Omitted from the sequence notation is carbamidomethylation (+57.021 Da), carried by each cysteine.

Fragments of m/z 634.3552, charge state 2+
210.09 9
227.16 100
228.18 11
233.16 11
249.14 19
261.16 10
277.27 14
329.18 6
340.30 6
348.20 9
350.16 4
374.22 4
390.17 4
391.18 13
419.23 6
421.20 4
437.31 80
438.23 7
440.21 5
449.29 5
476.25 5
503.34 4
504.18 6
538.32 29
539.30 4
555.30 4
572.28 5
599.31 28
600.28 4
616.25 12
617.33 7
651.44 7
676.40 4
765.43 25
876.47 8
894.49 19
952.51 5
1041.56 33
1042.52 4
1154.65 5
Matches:
- ILFENLTPLHA [99%]
Modifications: none; Calculated monoisotopic mass: 1266.6972 Da; Error: -1.1 ppm; Intensity explained: 70%; Backbone bonds with an ion: 8 of 10; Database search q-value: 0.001; Precursor neutral mass: 1266.696 Da; Peptide ends: one end was not made by the enzyme; Order taken from the database: L9-A11
Fragment assignments: 210.09 is y2-NH3+ or b2-NH3+, 227.16 is y2+ or b2+, 340.30 is y3+, 374.22 is b3+, 419.23 is y4-H2O+, 437.31 is y4+, 438.23 is y4+ 13C, 503.34 is b4+, 538.32 is y5+, 539.30 is y5+ 13C, 599.31 is b5-H2O+, 617.33 is b5+, 651.44 is y6+, 765.43 is y7+, 876.47 is y8-H2O+, 894.49 is y8+, 1041.56 is y9+, 1042.52 is y9+ 13C, 1154.65 is y10+

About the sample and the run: The sample was digested using trypsin. The fragmentation method was HCD. Fragment masses are of low resolution, good to about 0.5 m/z.